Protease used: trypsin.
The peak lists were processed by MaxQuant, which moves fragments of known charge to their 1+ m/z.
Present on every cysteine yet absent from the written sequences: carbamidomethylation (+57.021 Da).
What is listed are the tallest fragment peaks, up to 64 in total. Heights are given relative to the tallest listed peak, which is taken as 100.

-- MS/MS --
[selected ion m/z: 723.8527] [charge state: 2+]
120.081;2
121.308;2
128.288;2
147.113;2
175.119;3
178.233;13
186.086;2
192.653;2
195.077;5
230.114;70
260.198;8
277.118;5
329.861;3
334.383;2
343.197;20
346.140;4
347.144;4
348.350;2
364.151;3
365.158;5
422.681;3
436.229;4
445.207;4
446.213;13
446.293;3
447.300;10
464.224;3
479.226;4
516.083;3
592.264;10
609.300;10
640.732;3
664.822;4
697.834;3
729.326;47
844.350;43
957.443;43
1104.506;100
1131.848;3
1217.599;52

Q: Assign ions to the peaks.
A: 175.119 -> y1 | 592.264 -> y5 | 729.326 -> y6 | 844.350 -> y7 | 422.681 -> y7(2+) | 957.443 -> y8 | 479.226 -> y8(2+) | 1104.506 -> y9 | 1217.599 -> y10 | 609.300 -> y10(2+) | 230.114 -> b2 | 343.197 -> b3 | 664.822 -> y11-NH3(2+) | 120.081 -> imm F

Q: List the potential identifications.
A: TQIFLDHNSSER - 99%